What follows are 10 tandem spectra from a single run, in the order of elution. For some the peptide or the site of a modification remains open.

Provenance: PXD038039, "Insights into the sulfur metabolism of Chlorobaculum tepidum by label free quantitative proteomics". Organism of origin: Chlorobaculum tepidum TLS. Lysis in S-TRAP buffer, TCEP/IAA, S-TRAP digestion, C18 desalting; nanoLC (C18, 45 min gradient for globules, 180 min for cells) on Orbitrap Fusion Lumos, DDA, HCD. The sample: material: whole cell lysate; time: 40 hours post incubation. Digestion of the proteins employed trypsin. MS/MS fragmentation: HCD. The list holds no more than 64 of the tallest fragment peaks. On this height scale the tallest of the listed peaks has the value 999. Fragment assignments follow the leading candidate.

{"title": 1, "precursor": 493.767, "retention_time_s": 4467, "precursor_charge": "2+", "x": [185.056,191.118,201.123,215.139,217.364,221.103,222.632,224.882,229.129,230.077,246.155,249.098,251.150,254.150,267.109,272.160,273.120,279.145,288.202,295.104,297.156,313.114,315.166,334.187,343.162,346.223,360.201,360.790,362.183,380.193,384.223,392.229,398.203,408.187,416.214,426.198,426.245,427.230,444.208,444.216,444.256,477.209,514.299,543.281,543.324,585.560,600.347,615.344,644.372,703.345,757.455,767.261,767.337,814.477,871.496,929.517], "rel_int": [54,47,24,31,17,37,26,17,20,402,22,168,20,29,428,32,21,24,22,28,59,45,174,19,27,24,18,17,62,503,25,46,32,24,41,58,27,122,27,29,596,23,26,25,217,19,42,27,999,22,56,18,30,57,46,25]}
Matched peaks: internal TV at 201.123; internal IT at 215.139; y(2)-NH3 at 229.129; b(3) at 230.077; y(2) at 246.155; internal GIT-H2O at 254.150; internal GIT at 272.160; a(4) at 315.166; b(4) at 343.162; a(5) at 416.214; b(5)-H2O at 426.198; y(4)-H2O at 426.245; y(4)-NH3 at 427.230; b(5) at 444.208; y(4) at 444.256; b(6) at 543.281; y(5) at 543.324; y(6) at 644.372; y(7) at 757.455; y(8) at 814.477; y(9) at 871.496
Sequence: N[+0.9840]GGITVPTAR
ID confidence: 99%
Modifications: deamidation on N1 | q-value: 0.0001 | From protein: Uncharacterized protein (CT0828, Q8KE62) | Residues whose order the peaks leave open: P7-T8, A9-R10

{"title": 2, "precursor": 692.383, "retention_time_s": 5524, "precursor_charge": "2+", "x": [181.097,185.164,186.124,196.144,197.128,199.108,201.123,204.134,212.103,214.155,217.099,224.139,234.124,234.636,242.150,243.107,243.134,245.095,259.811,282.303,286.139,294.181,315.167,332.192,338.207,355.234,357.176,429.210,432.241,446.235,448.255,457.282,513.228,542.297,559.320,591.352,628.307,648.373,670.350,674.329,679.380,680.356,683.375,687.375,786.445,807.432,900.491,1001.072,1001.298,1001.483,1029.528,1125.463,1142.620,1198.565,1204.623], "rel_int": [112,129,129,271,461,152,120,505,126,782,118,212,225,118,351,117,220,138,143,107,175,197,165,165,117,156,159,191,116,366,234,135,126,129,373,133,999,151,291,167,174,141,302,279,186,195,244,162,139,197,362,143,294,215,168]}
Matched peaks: y(2)-H2O at 186.124; y(2) at 204.134; a(2) at 214.155; b(2)-H2O at 224.139; b(2) at 242.150; internal NQ at 243.107; internal LE at 243.134; y(3)-NH3 at 315.167; y(3) at 332.192; b(3)-NH3 at 338.207; b(3) at 355.234; internal LEN at 357.176; y(4)-NH3 at 429.210; y(4) at 446.235; y(5)-NH3 at 542.297; y(5) at 559.320; y(6)-NH3 at 670.350; b(6)-H2O at 679.380; b(6)-NH3 at 680.356; precursor-H2O(2+) at 683.375; y(6) at 687.375; y(7) at 786.445; b(7)-H2O at 807.432; y(8) at 900.491; y(9) at 1029.528; y(10) at 1142.620
Sequence: QLLENVQLNQGK
ID confidence: 99%
Modifications: none | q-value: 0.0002 | From protein: Uncharacterized protein (CT1920, Q8KB69) | Residues whose order the peaks leave open: Q1-L2, G11-K12

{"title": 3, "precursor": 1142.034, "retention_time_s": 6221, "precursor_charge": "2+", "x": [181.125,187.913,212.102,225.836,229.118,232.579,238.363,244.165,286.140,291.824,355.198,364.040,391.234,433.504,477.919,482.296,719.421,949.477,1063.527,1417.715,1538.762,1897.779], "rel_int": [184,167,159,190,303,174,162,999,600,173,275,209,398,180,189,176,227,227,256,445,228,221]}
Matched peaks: internal NP at 212.102; b(2) at 229.118; y(2) at 244.165; b(3) at 286.140; internal PEK at 355.198; y(3) at 391.234; y(8) at 949.477; y(9) at 1063.527; y(12) at 1417.715
Sequence: VEGVYDSDPEKNPNAEFFPK picked at isotope +1
ID confidence: 90%
Modifications: none | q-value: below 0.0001 | From protein: Uridylate kinase (pyrH, P59003) | Residues whose order the peaks leave open: V1-E2, V4-D8, P9-K11, P13-F17, P19-K20

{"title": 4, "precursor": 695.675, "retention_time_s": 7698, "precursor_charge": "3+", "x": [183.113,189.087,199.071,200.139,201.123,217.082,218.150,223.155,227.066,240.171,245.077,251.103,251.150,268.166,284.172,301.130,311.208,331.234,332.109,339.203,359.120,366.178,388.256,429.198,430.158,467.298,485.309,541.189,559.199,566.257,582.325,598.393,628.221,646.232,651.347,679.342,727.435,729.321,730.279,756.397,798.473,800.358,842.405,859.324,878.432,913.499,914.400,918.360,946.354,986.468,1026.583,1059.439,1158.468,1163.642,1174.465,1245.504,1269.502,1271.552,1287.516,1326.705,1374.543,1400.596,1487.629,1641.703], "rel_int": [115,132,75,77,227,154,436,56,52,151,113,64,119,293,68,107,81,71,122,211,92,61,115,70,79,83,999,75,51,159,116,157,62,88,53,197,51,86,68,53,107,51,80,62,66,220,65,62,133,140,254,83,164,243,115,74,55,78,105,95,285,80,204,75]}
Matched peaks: b(2)-H2O at 183.113; internal SE-CO at 189.087; internal SE-H2O at 199.071; y(2)-H2O at 200.139; b(2) at 201.123; internal SE at 217.082; y(2) at 218.150; internal HL-CO at 223.155; internal ED-H2O at 227.066; internal ED at 245.077; internal HL at 251.150; internal LPG at 268.166; internal YH at 301.130; y(3) at 331.234; internal SED at 332.109; internal PGIA at 339.203; internal DEN at 359.120; internal HLD at 366.178; y(4) at 388.256; internal LDAE at 429.198; internal DENA at 430.158; y(5) at 485.309; y(11)(2+) at 582.325; y(6) at 598.393; y(7) at 727.435; y(14)(2+) at 756.397; y(8) at 798.473; y(16)(2+) at 878.432; y(9) at 913.499; y(18)(2+) at 986.468; y(10) at 1026.583; b(9) at 1059.439; y(11) at 1163.642; y(12) at 1326.705; b(13) at 1487.629
Sequence: ISEDENAYHLDAELPGIAK
ID confidence: 99%
Modifications: none | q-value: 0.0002 | From protein: Heat shock protein, HSP20 family (CT0644, Q8KEP2) | Residues whose order the peaks leave open: D4-E5, N6-A7, A18-K19

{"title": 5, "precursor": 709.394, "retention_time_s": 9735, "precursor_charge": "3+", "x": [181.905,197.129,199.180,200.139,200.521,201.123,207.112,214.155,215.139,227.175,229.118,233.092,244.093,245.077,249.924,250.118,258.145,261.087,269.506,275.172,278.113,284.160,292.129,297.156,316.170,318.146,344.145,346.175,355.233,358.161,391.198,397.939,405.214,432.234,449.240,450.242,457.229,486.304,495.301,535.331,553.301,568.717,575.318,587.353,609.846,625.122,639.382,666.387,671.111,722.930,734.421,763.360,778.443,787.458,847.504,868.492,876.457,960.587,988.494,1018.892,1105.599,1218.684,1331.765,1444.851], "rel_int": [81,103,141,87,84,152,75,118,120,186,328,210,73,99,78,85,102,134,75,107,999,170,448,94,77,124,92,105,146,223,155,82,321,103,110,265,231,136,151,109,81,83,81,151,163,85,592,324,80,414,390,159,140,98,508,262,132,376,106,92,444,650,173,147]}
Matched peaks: internal LL-CO at 199.180; y(2)-H2O at 200.139; y(2)-NH3 at 201.123; internal LL at 227.175; a(2) at 250.118; y(3)-NH3 at 258.145; b(2)-NH3 at 261.087; y(3) at 275.172; b(2) at 278.113; internal YQ at 292.129; internal QLL at 355.233; b(3) at 391.198; internal IYQ at 405.214; y(12)(2+) at 553.301; y(13)(2+) at 609.846; y(7) at 639.382; y(14)(2+) at 666.387; y(15)(2+) at 722.930; y(16)-NH3(2+) at 778.443; y(17)(2+) at 868.492; y(12) at 1105.599; y(13) at 1218.684; y(14) at 1331.765; y(15) at 1444.851
Sequence: YNIYQLLIN[-17.0265]GPSKPGPIGAK
ID confidence: 35%
Competing matches: something unlisted - 65%

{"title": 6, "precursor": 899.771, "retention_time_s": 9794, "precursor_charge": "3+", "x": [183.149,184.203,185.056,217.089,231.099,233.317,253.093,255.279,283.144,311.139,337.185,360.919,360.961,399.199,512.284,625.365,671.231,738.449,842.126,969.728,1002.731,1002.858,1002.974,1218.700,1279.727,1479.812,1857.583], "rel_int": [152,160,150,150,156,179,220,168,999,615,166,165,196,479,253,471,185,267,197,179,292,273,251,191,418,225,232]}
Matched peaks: internal ET at 231.099; internal HD at 253.093; a(2) at 283.144; b(2) at 311.139; y(3) at 399.199; y(4) at 512.284; y(5) at 625.365; y(6) at 738.449; y(11) at 1279.727; y(13) at 1479.812
Sequence: YFVTNSETM[+15.9949]EAELDEALILIHDK
ID confidence: 90%
Modifications: oxidation on M9 | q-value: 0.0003 | From protein: Chaperonin GroEL (groEL, Q8KF02) | Residues whose order the peaks leave open: Y1-F2, V3-E10, A11-E12, L13-L17, H21-K23

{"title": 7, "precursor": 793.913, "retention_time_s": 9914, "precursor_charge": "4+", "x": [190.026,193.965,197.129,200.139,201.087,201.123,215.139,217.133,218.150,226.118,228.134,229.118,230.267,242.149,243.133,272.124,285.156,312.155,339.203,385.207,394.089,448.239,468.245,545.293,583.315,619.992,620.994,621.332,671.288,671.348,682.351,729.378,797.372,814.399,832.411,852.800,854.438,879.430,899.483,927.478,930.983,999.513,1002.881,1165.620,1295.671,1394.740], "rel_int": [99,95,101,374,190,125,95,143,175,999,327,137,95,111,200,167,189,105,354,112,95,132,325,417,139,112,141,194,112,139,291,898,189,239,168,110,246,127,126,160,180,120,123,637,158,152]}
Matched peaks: internal TL-H2O at 197.129; a(2) at 200.139; internal EA at 201.087; y(2)-NH3 at 201.123; internal TL at 215.139; y(2) at 218.150; internal PQ at 226.118; b(2) at 228.134; internal EV at 229.118; internal QI at 242.149; internal EI at 243.133; internal AAE at 272.124; b(3) at 285.156; internal LPQ at 339.203; internal AEIA at 385.207; y(4) at 448.239; b(5)-NH3 at 468.245; y(5) at 545.293; y(11)(2+) at 583.315; y(17)(3+) at 620.994; internal PTLTAH at 621.332; y(6) at 682.351; b(8)-NH3 at 797.372; b(8) at 814.399; y(8) at 854.438; a(9) at 899.483; b(9) at 927.478; y(17)(2+) at 930.983; y(11) at 1165.620
Sequence: NLGVTEAEIAAELPQIEVEPTLTAHPTEAK picked at isotope +1
ID confidence: 65%
Competing matches: N[+0.9840]LGVTEAEIAAELPQIEVEPTLTAHPTEAK - 10%; something unlisted - 25%
A deamidated peptide is hard to tell from a heavier isotope of the unmodified one.

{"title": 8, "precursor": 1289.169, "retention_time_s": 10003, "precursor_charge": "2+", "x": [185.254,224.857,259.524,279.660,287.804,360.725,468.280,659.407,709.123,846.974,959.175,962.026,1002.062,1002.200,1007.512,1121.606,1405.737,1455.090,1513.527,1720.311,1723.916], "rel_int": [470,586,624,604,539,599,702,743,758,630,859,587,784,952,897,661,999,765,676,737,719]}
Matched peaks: y(9) at 1007.512; y(13) at 1405.737; b(18) at 1723.916
Sequence: VEPVSAISAGM[+15.9949]IGLDIGPATIETYR picked at isotope +1
ID confidence: 60%
Competing matches: something unlisted - 40%

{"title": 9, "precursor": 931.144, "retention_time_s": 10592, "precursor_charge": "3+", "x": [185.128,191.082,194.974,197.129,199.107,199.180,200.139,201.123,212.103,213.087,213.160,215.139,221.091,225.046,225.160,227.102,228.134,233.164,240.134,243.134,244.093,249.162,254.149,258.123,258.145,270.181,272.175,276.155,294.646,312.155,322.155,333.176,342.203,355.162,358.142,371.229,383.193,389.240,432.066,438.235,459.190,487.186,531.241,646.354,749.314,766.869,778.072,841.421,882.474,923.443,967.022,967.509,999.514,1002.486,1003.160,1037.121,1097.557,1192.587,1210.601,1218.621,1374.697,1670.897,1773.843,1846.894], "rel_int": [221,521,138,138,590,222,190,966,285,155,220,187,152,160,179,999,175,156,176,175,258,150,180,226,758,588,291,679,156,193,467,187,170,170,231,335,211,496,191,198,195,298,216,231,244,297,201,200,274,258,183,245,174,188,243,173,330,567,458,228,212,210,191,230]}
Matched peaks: y(2)-H2O at 258.145; b(3) at 270.181; y(2) at 276.155; internal PEM at 358.142; b(4) at 371.229; y(3) at 389.240; internal TPEM at 459.190; internal PEME at 487.186; y(5) at 646.354; internal PEMEYV at 749.314; y(16)(2+) at 967.509; b(18)-H2O(2+) at 999.514; y(18)(2+) at 1097.557; b(21)-H2O(2+) at 1192.587; y(20)(2+) at 1210.601
Sequence: GIVTPEMEYVAIREN[+0.9840]QALEAWIEK picked at isotope +1
ID confidence: 65%
Competing matches: GIVTPEMEYVAIRENQ[+0.9840]ALEAWIEK picked at isotope +1 - 15%; GIVTPEMEYVAIRENQALEAWIEK picked at isotope +2 - 5%
A deamidated peptide is hard to tell from a heavier isotope of the unmodified one.
From protein: Phosphomethylpyrimidine synthase (thiC, Q8KCH9)

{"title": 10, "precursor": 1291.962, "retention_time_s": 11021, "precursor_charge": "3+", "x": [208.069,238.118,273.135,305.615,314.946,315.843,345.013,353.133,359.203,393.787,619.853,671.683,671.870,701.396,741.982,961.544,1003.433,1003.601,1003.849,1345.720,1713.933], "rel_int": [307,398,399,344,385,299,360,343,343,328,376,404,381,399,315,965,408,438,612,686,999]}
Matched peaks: y(3) at 359.203; y(6) at 701.396; y(8) at 961.544; y(12) at 1345.720; y(16) at 1713.933
Sequence: N[+0.9840]WGEM[+15.9949]PGELFVHDEELLFPGTINGNVFITIQPSR
ID confidence: 50%
Competing matches: NWGEM[+15.9949]PGELFVHDEELLFPGTINGNVFITIQPSR picked at isotope +1 - 10%; something unlisted - 40%
A deamidated peptide is hard to tell from a heavier isotope of the unmodified one.